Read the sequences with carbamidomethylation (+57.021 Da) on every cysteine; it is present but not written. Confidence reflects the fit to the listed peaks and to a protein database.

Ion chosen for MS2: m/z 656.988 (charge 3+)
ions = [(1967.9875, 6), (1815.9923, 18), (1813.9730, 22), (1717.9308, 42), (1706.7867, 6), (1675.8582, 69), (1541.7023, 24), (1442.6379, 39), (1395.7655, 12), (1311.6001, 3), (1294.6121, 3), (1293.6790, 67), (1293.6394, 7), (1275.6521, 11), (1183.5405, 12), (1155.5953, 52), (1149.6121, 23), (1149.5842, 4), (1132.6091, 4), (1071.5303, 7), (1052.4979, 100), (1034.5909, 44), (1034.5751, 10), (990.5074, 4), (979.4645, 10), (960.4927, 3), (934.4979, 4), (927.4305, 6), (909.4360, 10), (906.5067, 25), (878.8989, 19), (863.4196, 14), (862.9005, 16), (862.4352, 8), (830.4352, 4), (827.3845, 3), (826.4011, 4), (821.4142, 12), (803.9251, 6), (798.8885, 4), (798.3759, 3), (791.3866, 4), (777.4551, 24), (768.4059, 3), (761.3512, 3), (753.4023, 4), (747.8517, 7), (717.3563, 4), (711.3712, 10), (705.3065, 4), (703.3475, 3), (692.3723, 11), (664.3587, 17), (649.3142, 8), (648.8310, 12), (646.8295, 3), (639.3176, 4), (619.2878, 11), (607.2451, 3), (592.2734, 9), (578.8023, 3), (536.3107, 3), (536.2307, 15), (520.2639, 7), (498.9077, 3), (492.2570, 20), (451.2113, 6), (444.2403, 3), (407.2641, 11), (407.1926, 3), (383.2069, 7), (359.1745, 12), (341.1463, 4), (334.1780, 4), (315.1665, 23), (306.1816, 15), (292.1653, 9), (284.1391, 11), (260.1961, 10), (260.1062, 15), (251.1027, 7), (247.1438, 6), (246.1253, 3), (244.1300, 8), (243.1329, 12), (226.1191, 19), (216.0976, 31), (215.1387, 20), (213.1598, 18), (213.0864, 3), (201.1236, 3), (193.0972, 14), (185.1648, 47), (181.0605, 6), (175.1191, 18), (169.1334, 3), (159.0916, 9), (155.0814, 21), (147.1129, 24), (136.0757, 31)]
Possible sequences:
#1 VLSQVMQMPEDHQALDK - 0.99
PTMs: none
Formula: C83H137N23O28S2
Order taken from the database: V1-L2, S3-Q4, P9-E10, H12-D16
Annotated peaks: 147.11 y1, 185.16 a2, 213.16 b2, 244.13 y2-H2O, 315.17 internal SQV, 359.17 internal QVM, 592.27 y10^2, 607.25 internal PEDHQ, 711.37 y6, 768.41 b7-H2O, 826.40 y7, 878.90 y15^2, 1052.50 y9, 1183.54 y10, 1311.60 y11, 1442.64 y12, 1541.70 y13

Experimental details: The sample was prepared from Nematostella vectensis. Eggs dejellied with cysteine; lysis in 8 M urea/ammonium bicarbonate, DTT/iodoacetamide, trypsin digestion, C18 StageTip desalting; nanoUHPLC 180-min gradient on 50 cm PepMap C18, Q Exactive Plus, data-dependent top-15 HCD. The sample was digested using trypsin. Fragment peaks have been charge-reduced to 1+ wherever their charge could be determined.